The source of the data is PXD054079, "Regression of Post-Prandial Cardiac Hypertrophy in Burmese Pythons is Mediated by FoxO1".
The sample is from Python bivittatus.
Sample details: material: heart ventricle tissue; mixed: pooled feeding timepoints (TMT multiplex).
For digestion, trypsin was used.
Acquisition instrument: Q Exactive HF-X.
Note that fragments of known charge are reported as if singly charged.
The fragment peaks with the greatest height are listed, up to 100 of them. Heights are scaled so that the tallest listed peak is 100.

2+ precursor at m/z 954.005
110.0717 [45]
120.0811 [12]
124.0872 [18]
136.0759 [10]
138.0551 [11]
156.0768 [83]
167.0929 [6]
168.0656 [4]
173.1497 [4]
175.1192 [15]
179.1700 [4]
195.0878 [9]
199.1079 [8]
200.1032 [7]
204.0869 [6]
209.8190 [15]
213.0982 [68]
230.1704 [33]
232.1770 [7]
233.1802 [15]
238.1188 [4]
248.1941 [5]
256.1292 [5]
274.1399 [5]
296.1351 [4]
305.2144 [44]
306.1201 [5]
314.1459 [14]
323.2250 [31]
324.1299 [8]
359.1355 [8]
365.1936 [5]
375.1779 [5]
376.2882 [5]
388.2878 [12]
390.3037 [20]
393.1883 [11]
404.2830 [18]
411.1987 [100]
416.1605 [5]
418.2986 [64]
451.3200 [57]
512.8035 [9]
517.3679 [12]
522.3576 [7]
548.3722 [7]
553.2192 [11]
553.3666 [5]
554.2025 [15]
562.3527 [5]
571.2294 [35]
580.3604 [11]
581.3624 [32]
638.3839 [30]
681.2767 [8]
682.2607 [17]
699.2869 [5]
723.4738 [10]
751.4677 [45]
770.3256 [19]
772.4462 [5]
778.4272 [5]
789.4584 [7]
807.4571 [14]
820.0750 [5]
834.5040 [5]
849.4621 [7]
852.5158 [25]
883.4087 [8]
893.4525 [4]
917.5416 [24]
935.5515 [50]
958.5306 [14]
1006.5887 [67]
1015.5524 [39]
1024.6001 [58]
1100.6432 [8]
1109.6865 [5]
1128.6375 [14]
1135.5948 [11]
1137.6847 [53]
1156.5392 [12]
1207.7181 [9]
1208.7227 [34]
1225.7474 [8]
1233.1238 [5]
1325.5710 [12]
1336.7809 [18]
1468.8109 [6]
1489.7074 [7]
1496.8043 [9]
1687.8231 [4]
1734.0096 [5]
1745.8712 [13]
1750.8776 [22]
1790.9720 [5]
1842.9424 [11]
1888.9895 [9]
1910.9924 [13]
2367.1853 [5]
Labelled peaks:
  156.0768 y1 +H
  213.0982 y2 +G
  314.1459 y3 +T
  411.1987 y4 +P
  571.2294 y5 +C[+57.0215]
  699.2869 y6 +Q
  770.3256 y7 +A
  883.4087 y8 +L
  1156.5392 y11 +TTA
  1489.7074 y14 +YGI
  418.2986 b1 +[+304.2071]-L
  581.3624 b2 +Y
  638.3839 b3 +G
  751.4677 b4 +I
  852.5158 b5 +T
  1024.6001 b7 +TA
  1137.6847 b8 +L
  1208.7227 b9 +A
  1336.7809 b10 +Q
  1496.8043 b11 +C[+57.0215]
  195.0878 y2-H2O
  296.1351 y3-H2O
  393.1883 y4-H2O
  553.2192 y5-H2O
  681.2767 y6-H2O
  682.2607 y6-NH3
  834.5040 b5-H2O
  935.5515 b6-H2O
  1006.5887 b7-H2O
  390.3037 a1
  553.3666 a2
  723.4738 a4
  1109.6865 a8
  1468.8109 a11
  199.1079 internal PT
  200.1032 internal AQ
  238.1188 internal PTG-H2O
  256.1292 internal PTG
  274.1399 internal TTA
  359.1355 internal C[+57.0215]PT
  416.1605 internal C[+57.0215]PTG
  110.0717 imm H
  136.0759 imm Y
  305.2144 intact tag
Proposed peptide: [+304.2071]-LYGITTALAQC[+57.0215]PTGH (prob. 99%)
Modifications: a TMTpro tag on the N-terminus and carbamidomethylation on C11; Chemical formula: C78[13C]7H136N20[15N]2O25S; Calculated monoisotopic mass: 1905.9943 Da; Backbone bonds with an ion: 13 of 14; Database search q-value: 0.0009; Source protein: Nidogen-1 (NID1, A0A9F2R418); Residues: 1195-1209; Observed mass: 1905.995 Da; Order not shown by the fragments: T6-A7